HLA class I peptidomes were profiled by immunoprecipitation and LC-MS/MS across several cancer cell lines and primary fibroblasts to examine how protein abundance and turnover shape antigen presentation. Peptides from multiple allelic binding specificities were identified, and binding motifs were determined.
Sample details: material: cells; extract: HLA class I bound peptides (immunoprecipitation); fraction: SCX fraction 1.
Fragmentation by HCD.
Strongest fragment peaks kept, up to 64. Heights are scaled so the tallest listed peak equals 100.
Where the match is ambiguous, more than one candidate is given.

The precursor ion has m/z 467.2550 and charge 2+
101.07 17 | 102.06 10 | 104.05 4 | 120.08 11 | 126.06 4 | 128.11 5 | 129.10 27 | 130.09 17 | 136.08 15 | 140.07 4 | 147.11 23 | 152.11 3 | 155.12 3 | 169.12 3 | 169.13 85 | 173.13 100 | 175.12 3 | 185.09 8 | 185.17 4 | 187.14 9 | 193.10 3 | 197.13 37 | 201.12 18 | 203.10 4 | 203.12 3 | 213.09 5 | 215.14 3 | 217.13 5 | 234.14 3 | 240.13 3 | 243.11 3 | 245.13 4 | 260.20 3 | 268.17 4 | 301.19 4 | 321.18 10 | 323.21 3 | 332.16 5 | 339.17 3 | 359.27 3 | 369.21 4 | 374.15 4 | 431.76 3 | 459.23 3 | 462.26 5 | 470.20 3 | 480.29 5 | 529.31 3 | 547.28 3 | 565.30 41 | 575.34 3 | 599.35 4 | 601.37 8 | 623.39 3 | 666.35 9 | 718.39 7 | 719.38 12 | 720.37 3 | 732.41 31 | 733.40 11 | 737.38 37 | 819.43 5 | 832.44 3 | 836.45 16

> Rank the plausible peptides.
PVATPFSSK
Match probability: 0.99
Competing matches: none found

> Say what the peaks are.
120.08: immonium F
129.10: y1-H2O
130.09: y1-NH3
147.11: y1
169.13: a2
197.13: b2
217.13: int(PF-CO)
234.14: y2
245.13: int(PF)
268.17: b3
321.18: y3
332.16: int(PFS)
369.21: b4
547.28: y5-H2O
565.30: y5
666.35: y6
737.38: y7
819.43: y8-NH3
836.45: y8

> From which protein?
Zyxin (ZYX, Q15942), residues 176 to 184.

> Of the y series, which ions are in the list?
y1, y2, y3, y5, y6, y7 and y8.